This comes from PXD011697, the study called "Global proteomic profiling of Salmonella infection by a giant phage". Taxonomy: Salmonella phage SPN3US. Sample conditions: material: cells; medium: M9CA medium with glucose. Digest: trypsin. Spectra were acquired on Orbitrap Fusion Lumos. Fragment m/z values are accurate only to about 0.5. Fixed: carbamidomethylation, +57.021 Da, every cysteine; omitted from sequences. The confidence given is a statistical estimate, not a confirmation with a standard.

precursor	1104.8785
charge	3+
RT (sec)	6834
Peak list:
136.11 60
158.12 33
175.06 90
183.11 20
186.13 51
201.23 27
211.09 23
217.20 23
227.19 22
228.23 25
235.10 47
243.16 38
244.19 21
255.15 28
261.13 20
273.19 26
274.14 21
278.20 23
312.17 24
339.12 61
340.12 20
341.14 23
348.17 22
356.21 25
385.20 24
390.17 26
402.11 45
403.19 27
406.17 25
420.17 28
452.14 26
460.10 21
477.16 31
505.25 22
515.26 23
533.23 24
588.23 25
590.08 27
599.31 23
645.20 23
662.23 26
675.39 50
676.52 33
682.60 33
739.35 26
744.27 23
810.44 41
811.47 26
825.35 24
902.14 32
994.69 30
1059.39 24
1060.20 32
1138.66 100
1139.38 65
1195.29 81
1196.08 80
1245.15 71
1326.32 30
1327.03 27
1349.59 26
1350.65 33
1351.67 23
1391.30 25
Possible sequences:
#1 NASM[Oxidation]LEYVIASMQNVQALRPFLEQCIDR: 90%
Modified residues: oxidation on M4; Molecular formula: C142H230N40O45S3; Calculated monoisotopic mass: 3311.6101 Da; Precursor error: +1.1 ppm; Cleavages seen: 8 of 27; Protein: Putative virion structural protein 5 (SPN3US_0051, G5DEE4); Taxon: Salmonella phage; Precursor neutral mass: 3311.614 Da; Residues whose order the peaks leave open: N1-A2, S3-M4, A10-D27
Labelled peaks: 175.06: y1, 1138.66: y19^2, 1195.29: y20^2, 1326.32: y22^2, 186.13: b2, 420.17: b4, 533.23: b5, 662.23: b6, 825.35: b7, 385.20: y3-H2O, 255.15: b3-H2O, 402.11: b4-H2O, 515.26: b5-H2O, 645.20: b6-NH3, 158.12: a2, 505.25: a5, 1059.39: y17^2 or b19-H2O^2, 136.11: imm Y